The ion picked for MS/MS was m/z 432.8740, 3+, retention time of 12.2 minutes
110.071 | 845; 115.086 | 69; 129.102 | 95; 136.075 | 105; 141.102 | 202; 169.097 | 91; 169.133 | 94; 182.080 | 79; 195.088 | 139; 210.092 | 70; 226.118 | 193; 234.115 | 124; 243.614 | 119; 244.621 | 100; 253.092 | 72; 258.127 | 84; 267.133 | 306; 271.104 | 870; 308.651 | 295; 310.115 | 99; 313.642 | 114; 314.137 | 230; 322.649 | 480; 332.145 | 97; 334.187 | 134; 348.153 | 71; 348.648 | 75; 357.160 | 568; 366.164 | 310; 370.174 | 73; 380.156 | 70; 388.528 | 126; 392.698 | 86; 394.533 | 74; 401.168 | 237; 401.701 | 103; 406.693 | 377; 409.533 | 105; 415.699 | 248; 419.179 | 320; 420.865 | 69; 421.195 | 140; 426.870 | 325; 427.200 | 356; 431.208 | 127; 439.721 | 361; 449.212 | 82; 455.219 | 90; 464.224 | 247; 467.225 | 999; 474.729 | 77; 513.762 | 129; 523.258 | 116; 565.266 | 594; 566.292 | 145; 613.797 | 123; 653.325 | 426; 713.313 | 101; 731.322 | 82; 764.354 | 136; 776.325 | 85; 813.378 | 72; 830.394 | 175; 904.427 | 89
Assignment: HGHSPQSVPVHD (0.99)
Molecular formula: C55H81N19O18; Monoisotopic mass: 1295.6007 Da; Mass error: -0.4 ppm; Matched intensity: 71%; Measured neutral mass: 1295.600 Da
Annotated peaks:
110.071 | 845 = immonium H; 115.086 | 69 = unknown; 129.102 | 95 = unknown; 136.075 | 105 = unknown; 141.102 | 202 = unknown; 169.097 | 91 = unknown; 169.133 | 94 = unknown; 182.080 | 79 = unknown; 195.088 | 139 = b2; 210.092 | 70 = b4++; 226.118 | 193 = PQ internal; 234.115 | 124 = y4++; 243.614 | 119 = unknown; 244.621 | 100 = unknown; 253.092 | 72 = y2-H2O; 258.127 | 84 = unknown; 267.133 | 306 = unknown; 271.104 | 870 = y2; 308.651 | 295 = unknown; 310.115 | 99 = unknown; 313.642 | 114 = b6-H2O++; 314.137 | 230 = b3-H2O; 322.649 | 480 = b6++; 332.145 | 97 = b3; 334.187 | 134 = PVH internal; 348.153 | 71 = unknown; 348.648 | 75 = unknown; 357.160 | 568 = b7-H2O++; 366.164 | 310 = b7++; 370.174 | 73 = y3; 380.156 | 70 = unknown; 388.528 | 126 = unknown; 392.698 | 86 = unknown; 394.533 | 74 = unknown; 401.168 | 237 = b4-H2O; 401.701 | 103 = unknown; 406.693 | 377 = b8-H2O++; 409.533 | 105 = unknown; 415.699 | 248 = b8++; 419.179 | 320 = b4; 420.865 | 69 = unknown; 421.195 | 140 = unknown; 426.870 | 325 = prec-H2O+++; 427.200 | 356 = prec-NH3+++; 431.208 | 127 = y8-NH3++; 439.721 | 361 = y8++; 449.212 | 82 = y4-H2O; 455.219 | 90 = b9-H2O++; 464.224 | 247 = b9++; 467.225 | 999 = y4; 474.729 | 77 = y9-NH3++; 513.762 | 129 = b10++; 523.258 | 116 = unknown; 565.266 | 594 = unknown; 566.292 | 145 = y5; 613.797 | 123 = unknown; 653.325 | 426 = y6; 713.313 | 101 = b7-H2O; 731.322 | 82 = b7; 764.354 | 136 = y7-NH3; 776.325 | 85 = unknown; 813.378 | 72 = unknown; 830.394 | 175 = b8; 904.427 | 89 = unknown

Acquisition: The sample: run type: standard. Fragmentation method: HCD. Material: synthetic peptides.